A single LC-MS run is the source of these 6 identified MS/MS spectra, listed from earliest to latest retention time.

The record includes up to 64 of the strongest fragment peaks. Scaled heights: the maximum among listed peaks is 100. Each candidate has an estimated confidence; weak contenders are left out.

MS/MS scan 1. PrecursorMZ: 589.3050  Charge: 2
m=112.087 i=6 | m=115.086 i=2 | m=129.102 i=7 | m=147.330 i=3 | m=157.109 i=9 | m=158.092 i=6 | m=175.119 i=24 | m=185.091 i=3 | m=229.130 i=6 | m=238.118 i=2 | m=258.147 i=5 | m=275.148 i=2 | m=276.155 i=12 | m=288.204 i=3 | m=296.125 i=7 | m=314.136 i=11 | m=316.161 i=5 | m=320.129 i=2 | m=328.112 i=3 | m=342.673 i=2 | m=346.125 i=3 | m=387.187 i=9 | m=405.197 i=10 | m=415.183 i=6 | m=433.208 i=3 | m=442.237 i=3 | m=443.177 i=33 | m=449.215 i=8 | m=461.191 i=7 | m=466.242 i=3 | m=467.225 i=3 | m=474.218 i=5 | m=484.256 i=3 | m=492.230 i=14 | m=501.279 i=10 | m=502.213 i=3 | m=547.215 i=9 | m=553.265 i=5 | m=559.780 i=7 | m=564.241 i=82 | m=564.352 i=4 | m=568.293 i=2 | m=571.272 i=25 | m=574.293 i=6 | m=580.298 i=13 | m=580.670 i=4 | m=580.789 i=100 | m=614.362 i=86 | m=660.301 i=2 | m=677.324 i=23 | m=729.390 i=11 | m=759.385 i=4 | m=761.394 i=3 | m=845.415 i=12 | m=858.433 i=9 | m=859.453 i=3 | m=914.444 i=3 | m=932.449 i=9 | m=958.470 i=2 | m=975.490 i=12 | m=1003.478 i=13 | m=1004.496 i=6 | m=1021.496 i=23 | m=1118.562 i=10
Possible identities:
1. RYEDLPASAR 99%
PTMs: none; Matched intensity: 66%; Neutral mass: 1176.595 Da; Order taken from the database: P6-A7
Assigned peaks: 175.119 y(1), 501.279 y(5), 614.362 y(6), 729.390 y(7), 858.433 y(8), 1021.496 y(9), 449.215 b(3), 564.241 b(4), 677.324 b(5), 845.415 b(7), 932.449 b(8), 1003.478 b(9), 157.109 y(1)-H2O, 158.092 y(1)-NH3, 229.130 y(2)-NH3, 316.161 y(3)-NH3, 484.256 y(5)-NH3, 547.215 b(4)-NH3, 660.301 b(5)-NH3, 914.444 b(8)-H2O, 975.490 a(9), 580.298 precursor-H2O(2+), 580.789 precursor-NH3(2+), 112.087 immonium R-NH3

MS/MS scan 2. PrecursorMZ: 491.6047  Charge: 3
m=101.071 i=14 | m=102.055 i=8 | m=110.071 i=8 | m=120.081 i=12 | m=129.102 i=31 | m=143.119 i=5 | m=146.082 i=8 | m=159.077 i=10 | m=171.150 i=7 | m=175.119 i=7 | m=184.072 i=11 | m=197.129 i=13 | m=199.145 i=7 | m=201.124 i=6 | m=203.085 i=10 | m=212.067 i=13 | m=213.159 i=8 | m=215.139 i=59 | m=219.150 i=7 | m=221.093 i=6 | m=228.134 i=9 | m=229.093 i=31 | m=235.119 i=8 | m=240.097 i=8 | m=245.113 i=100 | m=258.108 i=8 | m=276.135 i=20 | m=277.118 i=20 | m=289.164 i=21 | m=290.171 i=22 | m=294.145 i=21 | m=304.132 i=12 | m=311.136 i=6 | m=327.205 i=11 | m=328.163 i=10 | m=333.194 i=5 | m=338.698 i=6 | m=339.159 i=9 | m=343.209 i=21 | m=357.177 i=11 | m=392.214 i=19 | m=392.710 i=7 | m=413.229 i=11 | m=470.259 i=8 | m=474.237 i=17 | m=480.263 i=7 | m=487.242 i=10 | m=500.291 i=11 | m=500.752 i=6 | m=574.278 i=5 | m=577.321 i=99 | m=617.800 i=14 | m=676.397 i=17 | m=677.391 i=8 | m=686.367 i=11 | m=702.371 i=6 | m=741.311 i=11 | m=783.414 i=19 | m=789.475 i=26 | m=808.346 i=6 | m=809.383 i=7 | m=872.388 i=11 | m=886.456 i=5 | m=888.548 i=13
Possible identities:
1. NNVEQVLVPHPAR 99%
PTMs: none; Matched intensity: 33%; Neutral mass: 1471.792 Da; Order taken from the database: E4-Q5, P11-A12
Assigned peaks: 175.119 y(1), 343.209 y(3), 480.263 y(4), 577.321 y(5), 289.164 y(5)(2+), 338.698 y(6)(2+), 789.475 y(7), 888.548 y(8), 229.093 b(2), 328.163 b(3), 500.291 y(9)-NH3(2+), 212.067 b(2)-NH3, 311.136 b(3)-NH3, 357.177 int(VEQ), 470.259 int(EQVL), 101.071 immonium Q, 102.055 immonium E, 110.071 immonium H

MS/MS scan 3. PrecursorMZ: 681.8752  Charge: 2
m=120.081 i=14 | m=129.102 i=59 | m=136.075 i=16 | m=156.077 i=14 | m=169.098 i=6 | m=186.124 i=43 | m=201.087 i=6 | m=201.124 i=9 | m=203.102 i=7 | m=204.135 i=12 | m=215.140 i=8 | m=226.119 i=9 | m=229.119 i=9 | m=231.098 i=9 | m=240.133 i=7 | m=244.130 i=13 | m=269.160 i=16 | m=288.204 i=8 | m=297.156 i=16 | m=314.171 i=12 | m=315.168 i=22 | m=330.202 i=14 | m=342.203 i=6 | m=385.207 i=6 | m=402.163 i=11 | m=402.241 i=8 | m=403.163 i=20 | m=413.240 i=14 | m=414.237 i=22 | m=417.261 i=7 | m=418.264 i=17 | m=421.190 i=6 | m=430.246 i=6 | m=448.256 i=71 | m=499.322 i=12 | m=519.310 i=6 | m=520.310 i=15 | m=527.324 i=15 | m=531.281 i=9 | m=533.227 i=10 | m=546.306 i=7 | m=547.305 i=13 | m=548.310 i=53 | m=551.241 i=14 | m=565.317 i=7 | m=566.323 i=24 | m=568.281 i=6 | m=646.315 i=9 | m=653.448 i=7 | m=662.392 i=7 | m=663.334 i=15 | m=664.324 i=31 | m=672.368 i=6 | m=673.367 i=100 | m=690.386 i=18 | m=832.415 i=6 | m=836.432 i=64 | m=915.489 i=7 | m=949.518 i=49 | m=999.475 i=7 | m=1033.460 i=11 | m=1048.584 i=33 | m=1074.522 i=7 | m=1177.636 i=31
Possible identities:
1. GKEVLYPQPFGK 99%
PTMs: none; Matched intensity: 59%; Neutral mass: 1361.736 Da; Order taken from the database: G1-K2, P7-Q8, P9-F10, G11-K12
Assigned peaks: 204.135 y(2), 448.256 y(4), 673.367 y(6), 836.432 y(7), 949.518 y(8), 1048.584 y(9), 1177.636 y(10), 186.124 b(2), 315.168 b(3), 414.237 b(4), 527.324 b(5), 690.386 b(6), 915.489 b(8), 129.102 y(1)-H2O, 430.246 y(4)-H2O, 169.098 b(2)-NH3, 297.156 b(3)-H2O, 672.368 b(6)-H2O, 499.322 a(5), 662.392 a(6), 201.124 int(EV-CO), 226.119 int(PQ), 229.119 int(EV), 342.203 int(EVL), 120.081 immonium F, 136.075 immonium Y

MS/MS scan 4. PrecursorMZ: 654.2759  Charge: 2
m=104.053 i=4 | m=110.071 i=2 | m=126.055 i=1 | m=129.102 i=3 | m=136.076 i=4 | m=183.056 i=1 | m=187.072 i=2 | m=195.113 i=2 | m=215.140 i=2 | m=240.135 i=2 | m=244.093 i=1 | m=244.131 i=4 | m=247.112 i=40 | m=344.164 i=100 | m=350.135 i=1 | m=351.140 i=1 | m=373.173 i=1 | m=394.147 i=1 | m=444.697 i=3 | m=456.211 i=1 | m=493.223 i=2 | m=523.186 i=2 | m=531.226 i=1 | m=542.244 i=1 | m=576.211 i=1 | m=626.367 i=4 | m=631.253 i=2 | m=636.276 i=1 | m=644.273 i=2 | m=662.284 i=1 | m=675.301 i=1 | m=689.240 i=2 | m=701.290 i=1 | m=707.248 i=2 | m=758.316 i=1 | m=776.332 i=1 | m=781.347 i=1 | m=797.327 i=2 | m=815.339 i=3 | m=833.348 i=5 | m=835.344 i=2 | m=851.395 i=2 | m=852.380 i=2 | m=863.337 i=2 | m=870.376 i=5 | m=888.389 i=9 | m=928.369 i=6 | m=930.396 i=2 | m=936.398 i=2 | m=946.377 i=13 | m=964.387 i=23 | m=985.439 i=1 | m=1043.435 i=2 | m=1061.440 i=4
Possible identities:
1. EKDTGMGGGMPPM 99%
PTMs: none; Matched intensity: 74%; Neutral mass: 1306.537 Da; Order taken from the database: E1-D3, T4-M6, P12-M13
Assigned peaks: 247.112 y(2), 344.164 y(3), 373.173 b(3), 662.284 b(6), 776.332 b(8), 833.348 b(9), 964.387 b(10), 1061.440 b(11), 531.226 b(11)(2+), 240.135 b(2)-H2O, 456.211 b(4)-H2O, 644.273 b(6)-H2O, 701.290 b(7)-H2O, 758.316 b(8)-H2O, 815.339 b(9)-H2O, 946.377 b(10)-H2O, 1043.435 b(11)-H2O, 936.398 a(10), 195.113 int(PP), 244.131 int(KD), 104.053 immonium M

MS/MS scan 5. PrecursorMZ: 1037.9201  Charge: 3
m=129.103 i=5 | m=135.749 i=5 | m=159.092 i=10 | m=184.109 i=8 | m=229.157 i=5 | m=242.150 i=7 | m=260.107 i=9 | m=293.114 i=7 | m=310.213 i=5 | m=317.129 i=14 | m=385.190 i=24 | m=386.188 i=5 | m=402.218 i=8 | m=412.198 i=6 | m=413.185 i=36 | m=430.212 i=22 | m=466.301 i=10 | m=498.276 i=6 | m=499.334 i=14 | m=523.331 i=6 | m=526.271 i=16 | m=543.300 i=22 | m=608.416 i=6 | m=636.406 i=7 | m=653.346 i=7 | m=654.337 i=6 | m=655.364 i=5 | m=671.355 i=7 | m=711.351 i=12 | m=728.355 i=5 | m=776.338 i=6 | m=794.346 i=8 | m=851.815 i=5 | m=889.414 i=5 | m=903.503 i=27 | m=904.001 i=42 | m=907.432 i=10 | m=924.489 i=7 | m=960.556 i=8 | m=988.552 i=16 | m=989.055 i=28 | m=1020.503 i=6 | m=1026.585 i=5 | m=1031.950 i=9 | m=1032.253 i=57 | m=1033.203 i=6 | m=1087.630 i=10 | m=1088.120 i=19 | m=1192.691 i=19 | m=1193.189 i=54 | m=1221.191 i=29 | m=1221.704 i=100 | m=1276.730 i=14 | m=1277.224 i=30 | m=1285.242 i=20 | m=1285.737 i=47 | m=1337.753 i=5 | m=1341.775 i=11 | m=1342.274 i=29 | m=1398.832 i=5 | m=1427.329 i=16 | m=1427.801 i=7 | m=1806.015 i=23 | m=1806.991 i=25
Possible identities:
1. QMGLLQGPIVVGIPISATGKNIYFDRPVK 90%
PTMs: none; Matched intensity: 67%; Neutral mass: 3110.738 Da; Order taken from the database: Q1-M2, P8-I9, G12-I13, P14-I22, Y23-D25, R26-K29
Assigned peaks: 499.334 y(4), 924.489 y(7), 1806.015 y(16), 903.503 y(16)(2+), 988.552 y(18)(2+), 1087.630 y(20)(2+), 1192.691 y(22)(2+), 1221.191 y(23)(2+), 1285.242 y(24)(2+), 1341.775 y(25)(2+), 260.107 b(2), 317.129 b(3), 430.212 b(4), 543.300 b(5), 671.355 b(6), 129.103 y(1)-H2O, 229.157 y(2)-NH3, 1276.730 y(24)-NH3(2+), 412.198 b(4)-H2O, 413.185 b(4)-NH3, 526.271 b(5)-NH3, 653.346 b(6)-H2O, 654.337 b(6)-NH3, 711.351 b(7)-NH3, 402.218 a(4), 1032.253 precursor-NH3(3+), 242.150 int(LQ), 310.213 int(PIV), 466.301 int(PIVVG), 904.001 y(16)(2+) M+1, 989.055 y(18)(2+) M+1, 1193.189 y(22)(2+) M+1, 1277.224 y(24)-NH3(2+) M+1, 1285.737 y(24)(2+) M+1, 1342.274 y(25)(2+) M+1

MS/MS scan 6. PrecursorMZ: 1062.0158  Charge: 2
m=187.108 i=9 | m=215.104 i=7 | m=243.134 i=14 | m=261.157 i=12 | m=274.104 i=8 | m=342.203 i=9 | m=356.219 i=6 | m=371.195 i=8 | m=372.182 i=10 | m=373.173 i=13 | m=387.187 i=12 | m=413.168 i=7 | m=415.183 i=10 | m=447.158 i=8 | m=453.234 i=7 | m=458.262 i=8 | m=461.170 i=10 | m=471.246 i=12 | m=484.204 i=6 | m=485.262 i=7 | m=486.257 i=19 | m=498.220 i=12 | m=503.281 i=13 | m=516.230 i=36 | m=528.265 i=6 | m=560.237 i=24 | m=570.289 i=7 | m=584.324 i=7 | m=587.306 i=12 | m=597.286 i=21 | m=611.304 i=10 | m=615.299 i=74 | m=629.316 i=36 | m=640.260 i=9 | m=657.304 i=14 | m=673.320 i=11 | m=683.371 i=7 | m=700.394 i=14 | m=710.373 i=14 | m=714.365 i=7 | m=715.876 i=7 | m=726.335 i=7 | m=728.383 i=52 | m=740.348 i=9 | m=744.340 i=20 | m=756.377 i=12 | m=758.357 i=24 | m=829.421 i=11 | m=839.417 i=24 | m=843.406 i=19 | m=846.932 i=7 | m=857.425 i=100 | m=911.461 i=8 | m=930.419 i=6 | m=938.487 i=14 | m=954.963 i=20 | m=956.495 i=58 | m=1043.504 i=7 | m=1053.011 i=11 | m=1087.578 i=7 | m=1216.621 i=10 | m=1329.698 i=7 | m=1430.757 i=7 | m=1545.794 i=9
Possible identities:
1. DVSEFDTLEELRADLENK 99%
PTMs: none; Matched intensity: 24%; Neutral mass: 2122.017 Da; Order taken from the database: D1-V2, E10-D14, L15-E16, N17-K18
Assigned peaks: 261.157 y(2), 503.281 y(4), 1087.578 y(9), 1216.621 y(10), 1329.698 y(11), 1430.757 y(12), 715.876 y(12)(2+), 1545.794 y(13), 846.932 y(14)(2+), 911.461 y(15)(2+), 954.963 y(16)(2+), 215.104 b(2), 372.182 y(3)-H2O, 373.173 y(3)-NH3, 485.262 y(4)-H2O, 486.257 y(4)-NH3, 413.168 b(4)-H2O, 560.237 b(5)-H2O, 744.340 b(13)-H2O(2+), 187.108 a(2), 1053.011 precursor-H2O(2+)

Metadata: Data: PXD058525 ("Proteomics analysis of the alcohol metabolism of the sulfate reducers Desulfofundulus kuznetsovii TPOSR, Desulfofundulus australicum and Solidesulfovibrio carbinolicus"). Conditions of this sample: organism: Desulfofundulus kuznetsovii; strain: TPOSR; material: cells; genotype: wild type; treatment: electron donor: lactate (control); dose: 20 mM; time: mid-exponential phase; setting: 55 °C. Proteins were proteolysed with trypsin. Precursors were fragmented using HCD; instrument: Orbitrap Exploris 480.